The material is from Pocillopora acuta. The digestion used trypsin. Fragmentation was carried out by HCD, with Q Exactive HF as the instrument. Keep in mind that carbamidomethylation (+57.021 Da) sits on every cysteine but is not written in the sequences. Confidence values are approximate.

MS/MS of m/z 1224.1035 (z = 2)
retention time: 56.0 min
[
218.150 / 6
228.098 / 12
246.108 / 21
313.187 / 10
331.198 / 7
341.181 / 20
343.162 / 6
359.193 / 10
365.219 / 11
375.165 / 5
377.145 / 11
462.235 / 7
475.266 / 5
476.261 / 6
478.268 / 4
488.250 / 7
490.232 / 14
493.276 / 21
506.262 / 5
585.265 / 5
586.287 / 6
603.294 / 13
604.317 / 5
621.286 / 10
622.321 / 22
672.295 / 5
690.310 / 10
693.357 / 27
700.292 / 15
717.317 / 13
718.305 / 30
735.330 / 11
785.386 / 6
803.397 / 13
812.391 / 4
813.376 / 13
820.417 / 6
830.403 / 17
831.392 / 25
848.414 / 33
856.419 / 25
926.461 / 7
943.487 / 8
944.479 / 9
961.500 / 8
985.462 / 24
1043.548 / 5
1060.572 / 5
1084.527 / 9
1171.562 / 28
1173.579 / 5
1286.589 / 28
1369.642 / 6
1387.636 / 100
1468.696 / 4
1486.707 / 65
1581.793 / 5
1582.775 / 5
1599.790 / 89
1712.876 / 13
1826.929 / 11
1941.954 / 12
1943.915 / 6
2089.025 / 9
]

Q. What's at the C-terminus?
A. The residue is lysine (K).

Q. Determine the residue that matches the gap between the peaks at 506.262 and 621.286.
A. Gap 115.024: aspartate (D), residue mass 115.027.

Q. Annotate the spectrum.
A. 1387.636 y12 | 1599.790 y14 | 1486.707 y13 | 848.414 b8 | 718.305 b7-17 | 1171.562 y10 | 1286.589 y11 | 693.357 y6 | 856.419 y7 | 831.392 b8-17 | 985.462 y8 | 622.321 y5 | 246.108 b3 | 493.276 y4 | 341.181 b4-18 | 830.403 b8-18 | 490.232 int. IFDN | 1712.876 y15 | 717.317 b7-18 | 1941.954 y17 | 228.098 b3-18 | 365.219 y3 | 1826.929 y16 | 735.330 b7 | 377.145 int. FDN | 621.286 b6 | 359.193 b4 | 944.479 b9-17 | 2089.025 y18 | 1084.527 y9 | 943.487 b9-18 | 961.500 b9 | 488.250 b5-18 | 331.198 a4 | 343.162 int. DNI | 218.150 y2 | 820.417 a8 | 1582.775 y14-17 | 1581.793 y14-18 | 506.262 b5 | 475.266 y4-18 | 1043.548 b10-17 | 1060.572 b10 | 1468.696 y13-18 | 478.268 a5

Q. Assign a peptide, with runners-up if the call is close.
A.
1. SGTIFDNILVTDSVEYAEQFAK (very high)

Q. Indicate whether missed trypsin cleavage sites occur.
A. None were missed.